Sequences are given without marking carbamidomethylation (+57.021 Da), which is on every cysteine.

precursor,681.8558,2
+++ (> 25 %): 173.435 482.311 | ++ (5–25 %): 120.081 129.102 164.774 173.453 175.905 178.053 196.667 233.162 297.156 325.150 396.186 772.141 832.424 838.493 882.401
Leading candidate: [-17.0265]-QGGVAEENLPPIR (prob. 90%)
Mods: cyclisation to pyroglutamate on the N-terminus
Molecular formula: C59H95N17O20
Theoretical neutral mass: 1361.6939 Da
Share of listed intensity explained: 32%
Bond coverage: 4 of 12
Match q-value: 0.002
Protein: RNA polymerase II-associated protein 3 (Rpap3, Q9D706)
Location: 45-57
Neutral mass: 1361.697 Da
Assigned peaks: 482.311 = y4, 297.156 = a4, 838.493 = y7, 325.150 = b4, 396.186 = b5

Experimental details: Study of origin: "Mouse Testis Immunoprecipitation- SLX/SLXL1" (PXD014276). Sampled organism(s): Mus musculus. Immunoprecipitation of SLX/SLXL1 from mouse testis lysate followed by mass spectrometry. Testes from wild type, Slx knockout, Slxl1 knockout and double knockout males were compared to identify interacting proteins. Sample details: material: testis lysate; treatment: SLX/SLXL1 antibody immunoprecipitation. Protein cleavage by trypsin. Fragmentation | HCD.